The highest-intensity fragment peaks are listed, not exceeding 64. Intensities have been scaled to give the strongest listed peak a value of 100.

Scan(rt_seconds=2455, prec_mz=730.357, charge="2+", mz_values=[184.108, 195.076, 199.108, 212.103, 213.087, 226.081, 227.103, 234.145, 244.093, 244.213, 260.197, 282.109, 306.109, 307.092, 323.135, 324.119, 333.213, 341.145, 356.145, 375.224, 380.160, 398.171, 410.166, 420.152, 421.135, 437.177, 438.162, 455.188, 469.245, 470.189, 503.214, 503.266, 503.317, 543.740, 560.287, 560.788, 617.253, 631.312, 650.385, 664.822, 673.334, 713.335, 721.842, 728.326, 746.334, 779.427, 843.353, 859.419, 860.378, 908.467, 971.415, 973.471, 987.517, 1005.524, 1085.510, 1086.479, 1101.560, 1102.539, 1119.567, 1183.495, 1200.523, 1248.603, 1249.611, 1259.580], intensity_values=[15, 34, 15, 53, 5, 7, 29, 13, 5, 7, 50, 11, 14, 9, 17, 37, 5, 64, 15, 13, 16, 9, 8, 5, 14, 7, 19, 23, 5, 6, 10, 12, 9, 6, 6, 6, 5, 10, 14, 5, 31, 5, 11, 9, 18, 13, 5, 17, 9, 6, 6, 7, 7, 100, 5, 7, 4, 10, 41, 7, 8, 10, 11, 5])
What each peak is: y8 (1005.52); b3 (341.15); b2 (212.10); y2 (260.20); y9 (1119.57); b3-NH3 (324.12); b2-NH3 (195.08); y11++ (673.33); int. PE (227.10); b4 (455.19); b4-NH3 (438.16); int. PEEFKD (746.33); b3-H2O (323.14); int. PEE (356.15); int. PE-CO (199.11); a2 (184.11); y5 (650.39); y3 (375.22); y6 (779.43); y8++ (503.27); y10 M+1 (1249.61); p-NH3++ (721.84); y9-NH3 (1102.54); int. PEEFK (631.31); y10 (1248.60); int. PEEF (503.21); y4 (503.32); b10 (1200.52); b10-NH3 (1183.50); y8-H2O (987.52); int. EN-H2O (226.08); b4-H2O (437.18); y7 (908.47); y9++ M+1 (560.79); y9++ (560.29); int. ENPE (470.19); y11-NH3++ (664.82); int. EN (244.09); y9-H2O (1101.56)
Suggested sequence: NPENPEEFKDIK, 0.99
Calculated monoisotopic mass: 1458.6991 Da
Explained intensity: 79%
Backbone bonds with an ion: 10 of 11
Taxon: Entamoeba histolytica
Precursor neutral mass: 1458.699 Da
Residues the ladder does not order: I11-K12

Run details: Origin (species): Entamoeba histolytica HM-1:IMSS. Sample conditions: strain: HM-1:IMSS; material: trophozoites; genotype: HA-EhRacM overexpression; treatment: DSP crosslinking; medium: BIS medium; extract: anti-HA co-immunoprecipitation eluate. The protease used was trypsin. Acquisition instrument: Orbitrap Fusion Lumos.